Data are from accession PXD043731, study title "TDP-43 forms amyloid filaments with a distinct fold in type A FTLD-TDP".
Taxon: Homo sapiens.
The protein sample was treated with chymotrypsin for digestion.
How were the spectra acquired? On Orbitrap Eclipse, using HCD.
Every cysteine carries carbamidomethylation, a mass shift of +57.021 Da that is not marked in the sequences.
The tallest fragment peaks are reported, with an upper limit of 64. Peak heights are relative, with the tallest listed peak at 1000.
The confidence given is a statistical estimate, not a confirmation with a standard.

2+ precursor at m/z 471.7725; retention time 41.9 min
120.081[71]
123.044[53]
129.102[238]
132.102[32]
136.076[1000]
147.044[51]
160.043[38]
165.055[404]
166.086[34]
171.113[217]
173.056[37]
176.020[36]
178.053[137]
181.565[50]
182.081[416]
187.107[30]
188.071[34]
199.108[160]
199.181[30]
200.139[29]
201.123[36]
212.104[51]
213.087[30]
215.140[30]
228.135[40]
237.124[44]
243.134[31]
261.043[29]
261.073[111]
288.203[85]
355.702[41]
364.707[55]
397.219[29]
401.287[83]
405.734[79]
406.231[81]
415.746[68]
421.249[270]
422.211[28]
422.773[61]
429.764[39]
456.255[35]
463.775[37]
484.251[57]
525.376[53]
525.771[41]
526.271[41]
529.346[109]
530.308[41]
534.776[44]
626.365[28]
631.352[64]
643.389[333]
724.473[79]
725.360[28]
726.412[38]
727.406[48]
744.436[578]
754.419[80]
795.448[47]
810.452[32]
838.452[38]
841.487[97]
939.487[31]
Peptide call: TPTNQIRL - very strong
PTMs: none
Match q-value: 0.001
Source protein: Ribosome maturation protein SBDS (SBDS, Q9Y3A5)
Position in protein: 5-12
Taxon: Homo sapiens
Order taken from the database: none
Ion assignments: 132.102 y1; 171.113 a2; 199.108 b2; 288.203 y2; 397.219 b7-H2O²⁺; 401.287 y3; 421.249 y7²⁺; 529.346 y4; 626.365 y5-NH3; 643.389 y5; 727.406 y6-NH3; 744.436 y6; 841.487 y7